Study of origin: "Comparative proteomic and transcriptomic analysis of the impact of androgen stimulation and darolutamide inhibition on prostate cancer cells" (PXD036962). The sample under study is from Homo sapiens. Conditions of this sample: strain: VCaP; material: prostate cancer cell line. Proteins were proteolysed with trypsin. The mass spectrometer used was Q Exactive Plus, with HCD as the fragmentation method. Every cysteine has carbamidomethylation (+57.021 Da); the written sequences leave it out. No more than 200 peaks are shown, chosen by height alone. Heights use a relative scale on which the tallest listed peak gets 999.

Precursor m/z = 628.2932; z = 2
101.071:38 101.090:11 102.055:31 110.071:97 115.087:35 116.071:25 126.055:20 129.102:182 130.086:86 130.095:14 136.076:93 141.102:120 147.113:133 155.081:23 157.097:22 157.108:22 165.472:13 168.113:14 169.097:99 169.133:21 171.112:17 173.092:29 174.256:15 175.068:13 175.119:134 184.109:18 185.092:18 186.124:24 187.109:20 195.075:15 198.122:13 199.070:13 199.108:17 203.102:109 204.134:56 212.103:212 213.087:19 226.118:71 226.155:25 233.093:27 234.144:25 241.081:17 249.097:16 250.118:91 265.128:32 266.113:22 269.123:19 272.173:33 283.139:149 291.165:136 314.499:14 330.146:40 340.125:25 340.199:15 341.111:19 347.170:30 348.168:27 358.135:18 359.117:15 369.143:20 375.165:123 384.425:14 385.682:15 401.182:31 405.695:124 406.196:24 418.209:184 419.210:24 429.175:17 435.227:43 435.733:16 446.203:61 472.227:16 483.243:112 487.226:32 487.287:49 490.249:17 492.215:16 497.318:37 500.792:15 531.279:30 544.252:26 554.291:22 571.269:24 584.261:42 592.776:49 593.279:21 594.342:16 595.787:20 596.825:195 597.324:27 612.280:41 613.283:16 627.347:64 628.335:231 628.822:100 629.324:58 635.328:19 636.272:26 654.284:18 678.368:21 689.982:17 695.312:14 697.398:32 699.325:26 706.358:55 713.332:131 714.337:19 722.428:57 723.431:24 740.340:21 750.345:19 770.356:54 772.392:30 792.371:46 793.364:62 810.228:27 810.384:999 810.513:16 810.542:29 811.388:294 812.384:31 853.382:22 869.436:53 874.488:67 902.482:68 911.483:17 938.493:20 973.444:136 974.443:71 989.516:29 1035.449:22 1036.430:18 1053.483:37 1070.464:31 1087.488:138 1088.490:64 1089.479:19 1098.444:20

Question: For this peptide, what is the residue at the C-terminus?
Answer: That is arginine (R).

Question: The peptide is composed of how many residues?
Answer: Residues: 11.

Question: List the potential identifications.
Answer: APNYPTEGNHR
ID confidence: 99%
Lower-ranked matches: nothing close

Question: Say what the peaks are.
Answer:
102.06 → imm. E
110.07 → imm. H
136.08 → imm. Y
141.10 → a2+
157.11 → y1-H2O+
169.10 → b2+
171.11 → int(PT-CO)
175.12 → y1+
184.11 → int(PN-CO)
199.11 → int(PT)
212.10 → int(PN)
265.13 → b3-H2O+
266.11 → b3-NH3+
283.14 → b3+
348.17 → y6-H2O++
375.17 → int(PNY)
405.70 → y7++
406.20 → y7++ M+1
418.21 → a4+
419.21 → a4+ M+1
429.18 → b4-NH3+
446.20 → b4+
483.24 → y4+
487.23 → y8++
544.25 → y9++
584.26 → y10-NH3++
592.78 → y10++
593.28 → y10++ M+1
612.28 → y5+
613.28 → y5+ M+1
636.27 → int(PTEGNH)
713.33 → y6+
714.34 → y6+ M+1
792.37 → y7-H2O+
793.36 → y7-NH3+
810.38 → y7+
811.39 → y7+ M+1
812.38 → y7+ M+2
973.44 → y8+
974.44 → y8+ M+1
1070.46 → y9-NH3+
1087.49 → y9+
1088.49 → y9+ M+1

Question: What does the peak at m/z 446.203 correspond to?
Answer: The ion at m/z 446.203 is b4+, corresponding to the first 4 residues (APNY), charge 1+.

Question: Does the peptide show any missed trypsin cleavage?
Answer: Missed cleavages: none.